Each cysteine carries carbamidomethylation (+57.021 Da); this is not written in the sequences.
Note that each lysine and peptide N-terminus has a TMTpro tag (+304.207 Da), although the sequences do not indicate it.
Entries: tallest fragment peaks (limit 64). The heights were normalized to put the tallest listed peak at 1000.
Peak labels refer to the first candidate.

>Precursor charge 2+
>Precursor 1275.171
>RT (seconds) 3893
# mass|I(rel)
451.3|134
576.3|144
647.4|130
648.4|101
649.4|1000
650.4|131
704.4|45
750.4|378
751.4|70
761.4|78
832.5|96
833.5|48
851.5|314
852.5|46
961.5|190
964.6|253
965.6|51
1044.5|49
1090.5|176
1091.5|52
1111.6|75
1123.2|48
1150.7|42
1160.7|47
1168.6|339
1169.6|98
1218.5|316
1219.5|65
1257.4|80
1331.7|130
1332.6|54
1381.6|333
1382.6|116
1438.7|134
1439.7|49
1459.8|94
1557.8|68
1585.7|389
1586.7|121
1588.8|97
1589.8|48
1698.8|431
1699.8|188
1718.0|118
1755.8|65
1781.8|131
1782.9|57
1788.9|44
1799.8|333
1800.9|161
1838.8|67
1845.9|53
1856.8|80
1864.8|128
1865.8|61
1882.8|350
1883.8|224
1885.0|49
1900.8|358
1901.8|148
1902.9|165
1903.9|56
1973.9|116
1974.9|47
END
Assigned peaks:
| m/z | ion |
|---|---|
| 451.3 | y1 |
| 649.4 | y3 |
| 750.4 | y4 |
| 851.5 | y5 |
| 964.6 | y6 |
| 1111.6 | y7 |
| 1168.6 | y8 |
| 1331.7 | y9 |
| 1459.8 | y10 |
| 1588.8 | y11 |
| 1718.0 | y12 |
| 1788.9 | y13 |
| 1845.9 | y14 |
| 1902.9 | y15 |
| 1973.9 | y16 |
| 576.3 | b3 |
| 647.4 | b4 |
| 704.4 | b5 |
| 761.4 | b6 |
| 832.5 | b7 |
| 961.5 | b8 |
| 1090.5 | b9 |
| 1218.5 | b10 |
| 1381.6 | b11 |
| 1438.7 | b12 |
| 1585.7 | b13 |
| 1698.8 | b14 |
| 1799.8 | b15 |
| 1900.8 | b16 |
| 1150.7 | y8-H2O |
| 1781.8 | b15-H2O |
| 1882.8 | b16-H2O |
| 1557.8 | a13 |
| 650.4 | y3 isotope |
| 751.4 | y4 isotope |
| 852.5 | y5 isotope |
| 965.6 | y6 isotope |
| 1091.5 | b9 isotope |
| 1169.6 | y8 isotope |
| 1219.5 | b10 isotope |
| 1332.6 | y9 isotope |
| 1382.6 | b11 isotope |
| 1439.7 | b12 isotope |
| 1586.7 | b13 isotope |
| 1589.8 | y11 isotope |
| 1699.8 | b14 isotope |
| 1800.9 | b15 isotope |
| 1883.8 | b16-H2O isotope |
| 1901.8 | b16 isotope |
| 1903.9 | y15 isotope |
| 1974.9 | y16 isotope |
Peptide call: AAEAGGAEEQYGFLTTPTK
Posterior probability: 99%
PTMs: only the fixed ones
Formula: C101[13C]14H179N23[15N]4O37
Share of listed intensity explained: 91%
Protein match: Microtubule-associated protein 1B (MAP1B, P46821)
Species: Homo sapiens
Neutral mass: 2548.327 Da
Stretches of unproven order: A1-E3, P17-T18

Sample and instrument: Origin (species): Homo sapiens. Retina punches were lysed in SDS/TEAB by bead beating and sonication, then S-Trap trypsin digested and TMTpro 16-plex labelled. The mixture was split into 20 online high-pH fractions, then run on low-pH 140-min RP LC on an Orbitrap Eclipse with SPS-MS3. Sample details: material: retina (macular punch inferior to fovea); mixed in multiplex: post-mortem interval 12 h and 18 h, 7 donors; fraction: high pH fraction 26% acetonitrile. The protein sample was treated with trypsin for digestion. Fragmentation was carried out by CID, with Orbitrap Eclipse as the instrument. Fragment m/z values are accurate only to about 0.5.